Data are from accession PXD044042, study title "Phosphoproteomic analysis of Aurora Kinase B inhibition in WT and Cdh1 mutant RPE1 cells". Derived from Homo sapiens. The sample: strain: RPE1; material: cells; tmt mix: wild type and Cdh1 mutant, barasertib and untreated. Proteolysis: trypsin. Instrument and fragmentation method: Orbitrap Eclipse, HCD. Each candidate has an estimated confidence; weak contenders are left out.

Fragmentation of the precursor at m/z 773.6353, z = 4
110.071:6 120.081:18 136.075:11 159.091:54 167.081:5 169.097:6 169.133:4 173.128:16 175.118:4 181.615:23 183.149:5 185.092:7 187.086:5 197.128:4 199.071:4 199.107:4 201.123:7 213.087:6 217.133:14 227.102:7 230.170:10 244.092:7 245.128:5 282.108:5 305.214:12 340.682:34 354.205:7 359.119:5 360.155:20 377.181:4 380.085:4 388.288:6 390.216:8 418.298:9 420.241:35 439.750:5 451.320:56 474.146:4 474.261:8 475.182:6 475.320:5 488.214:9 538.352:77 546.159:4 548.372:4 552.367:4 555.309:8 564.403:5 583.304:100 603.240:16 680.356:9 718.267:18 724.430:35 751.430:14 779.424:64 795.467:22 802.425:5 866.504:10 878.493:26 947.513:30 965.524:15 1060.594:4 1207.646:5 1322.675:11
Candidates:
#1 (tmtpro)-DYPVVSIEDPFDQDDWAAWSK(tmtpro)	99%
Mods: a TMTpro tag on the N-terminus and a TMTpro tag on K21
Formula: C130[13C]14H205N27[15N]4O44
Calculated monoisotopic mass: 3090.5108 Da
Mass error: +0.4 ppm
Matched intensity: 81%
Backbone bonds with an ion: 13 of 20
Source protein: Gamma-enolase (ENO2, P09104)
Location: 286-306
Taxon: Homo sapiens
Observed mass: 3090.512 Da
What each peak is: imm(F) 120.081, imm(Y) 136.075, imm(W) 159.091, internal-PV-CO 169.133, internal-SI-CO 173.128, internal-DP-CO 185.092, internal-PV 197.128, internal-SI 201.123, internal-DP 213.087, internal-PF-CO 217.133, internal-DQ 244.092, internal-PF 245.128, whole tag 305.214, y3-NH3++ 354.205, internal-DQD 359.119, internal-DPF 360.155, b1 420.241, y1 451.320, internal-DQDD 474.146, internal-DPFD 475.182, internal-PFDQ 488.214, y2 538.352, a2 555.309, b2 583.304, internal-PFDQD 603.240, b3 680.356, internal-PFDQDD 718.267, y3 724.430, a4 751.430, b4 779.424, y4 795.467, y5 866.504, b5 878.493, b6-H2O 947.513, b6 965.524, b7-H2O 1060.594, b8 1207.646, b9 1322.675